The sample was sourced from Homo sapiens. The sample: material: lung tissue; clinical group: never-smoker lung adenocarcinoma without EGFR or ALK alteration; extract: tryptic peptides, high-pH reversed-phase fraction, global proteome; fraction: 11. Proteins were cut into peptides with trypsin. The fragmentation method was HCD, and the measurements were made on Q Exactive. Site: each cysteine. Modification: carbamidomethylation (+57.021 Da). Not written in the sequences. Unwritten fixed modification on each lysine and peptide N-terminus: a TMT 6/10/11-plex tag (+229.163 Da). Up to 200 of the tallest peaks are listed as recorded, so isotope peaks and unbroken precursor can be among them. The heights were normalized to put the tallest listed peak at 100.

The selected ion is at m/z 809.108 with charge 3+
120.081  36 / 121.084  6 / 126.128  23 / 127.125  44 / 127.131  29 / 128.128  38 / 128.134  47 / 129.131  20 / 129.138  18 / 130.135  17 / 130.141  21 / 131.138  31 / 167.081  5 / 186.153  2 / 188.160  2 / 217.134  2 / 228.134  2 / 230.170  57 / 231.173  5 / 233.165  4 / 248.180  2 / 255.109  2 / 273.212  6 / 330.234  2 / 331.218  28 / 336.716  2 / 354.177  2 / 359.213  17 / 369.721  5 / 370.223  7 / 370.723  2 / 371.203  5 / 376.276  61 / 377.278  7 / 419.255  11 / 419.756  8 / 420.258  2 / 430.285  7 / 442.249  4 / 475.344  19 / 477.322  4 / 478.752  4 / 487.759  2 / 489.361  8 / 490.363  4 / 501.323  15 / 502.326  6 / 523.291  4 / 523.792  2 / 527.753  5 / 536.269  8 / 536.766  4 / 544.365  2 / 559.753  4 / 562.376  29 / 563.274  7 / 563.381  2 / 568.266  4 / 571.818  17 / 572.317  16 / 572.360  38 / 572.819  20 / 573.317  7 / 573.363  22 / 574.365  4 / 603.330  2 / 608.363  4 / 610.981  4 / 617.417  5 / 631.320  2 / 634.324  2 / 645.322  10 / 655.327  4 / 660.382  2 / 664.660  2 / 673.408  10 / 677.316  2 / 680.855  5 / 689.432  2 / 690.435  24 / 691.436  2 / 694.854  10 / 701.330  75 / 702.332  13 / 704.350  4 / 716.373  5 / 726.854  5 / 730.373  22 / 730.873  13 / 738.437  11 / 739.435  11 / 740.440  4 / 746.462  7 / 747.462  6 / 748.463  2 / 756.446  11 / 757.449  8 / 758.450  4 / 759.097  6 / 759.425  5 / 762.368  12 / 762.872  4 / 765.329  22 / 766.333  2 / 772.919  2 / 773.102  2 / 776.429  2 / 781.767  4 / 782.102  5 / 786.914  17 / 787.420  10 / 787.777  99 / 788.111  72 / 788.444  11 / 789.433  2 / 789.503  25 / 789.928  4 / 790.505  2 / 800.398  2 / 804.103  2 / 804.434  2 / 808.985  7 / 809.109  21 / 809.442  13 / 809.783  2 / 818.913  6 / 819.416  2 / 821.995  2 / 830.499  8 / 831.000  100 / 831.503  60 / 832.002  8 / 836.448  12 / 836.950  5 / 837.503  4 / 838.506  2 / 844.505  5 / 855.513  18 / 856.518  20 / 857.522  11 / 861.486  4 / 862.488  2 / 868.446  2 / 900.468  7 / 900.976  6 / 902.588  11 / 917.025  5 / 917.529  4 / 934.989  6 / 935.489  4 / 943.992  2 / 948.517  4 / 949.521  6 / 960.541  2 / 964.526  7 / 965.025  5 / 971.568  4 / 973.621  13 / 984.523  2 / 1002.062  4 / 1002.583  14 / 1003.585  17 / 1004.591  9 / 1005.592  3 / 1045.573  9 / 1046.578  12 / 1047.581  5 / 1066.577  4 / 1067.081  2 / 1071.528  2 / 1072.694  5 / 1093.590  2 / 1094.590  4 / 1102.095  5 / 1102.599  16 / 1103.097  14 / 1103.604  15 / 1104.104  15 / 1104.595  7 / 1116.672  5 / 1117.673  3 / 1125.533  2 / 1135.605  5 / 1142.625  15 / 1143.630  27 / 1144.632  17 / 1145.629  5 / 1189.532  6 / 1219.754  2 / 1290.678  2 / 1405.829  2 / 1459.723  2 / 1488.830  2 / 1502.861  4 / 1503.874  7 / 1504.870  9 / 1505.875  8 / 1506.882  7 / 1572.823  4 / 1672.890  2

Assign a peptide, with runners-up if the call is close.
  EM[+15.9949]SGDVRDAFVAIVQSVK (high)

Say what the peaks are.
- imm(F), 120.081
- imm(F) M+1, 121.084
- reporter ion, 126.128
- reporter ion, 127.125
- reporter ion, 127.131
- reporter ion, 128.128
- reporter ion, 128.134
- reporter ion, 129.131
- reporter ion, 129.138
- reporter ion, 130.135
- reporter ion, 130.141
- reporter ion, 131.138
- tag ion, 230.170
- tag ion M+1, 231.173
- a1, 331.218
- y4-H2O++, 336.716
- b1, 359.213
- int DVR, 371.203
- y1, 376.276
- y1 M+1, 377.278
- b2-CH4SO, 442.249
- y2, 475.344
- y3-H2O, 544.365
- b8-NH3++, 559.753
- y3, 562.376
- y3 M+1, 563.381
- b8++, 568.266
- y4-NH3, 673.408
- b10++, 677.316
- y4, 690.435
- y4 M+1, 691.436
- b5-CH4SO, 701.330
- b5-CH4SO M+1, 702.332
- b11++, 726.854
- b12++, 762.368
- b12++ M+1, 762.872
- b5, 765.329
- b5 M+1, 766.333
- precursor-CH4SO+++, 787.777
- precursor-CH4SO+++ M+1, 788.111
- precursor-CH4SO+++ M+2, 788.444
- y5, 789.503
- y5 M+1, 790.505
- b6-CH4SO, 800.398
- precursor+++, 809.109
- precursor+++ M+1, 809.442
- precursor+++ M+2, 809.783
- b13++, 818.913
- b13++ M+1, 819.416
- y13-H2O++, 821.995
- y13++, 831.000
- y13++ M+1, 831.503
- y13++ M+2, 832.002
- b14++, 868.446
- y6, 902.588
- y15++, 917.025
- y15++ M+1, 917.529
- y16++, 960.541
- y7, 973.621
- b8-CH4SO, 1071.528
- y8, 1072.694
- b9-NH3, 1189.532
- y9, 1219.754
- y11, 1405.829
- b13-CH4SO, 1572.823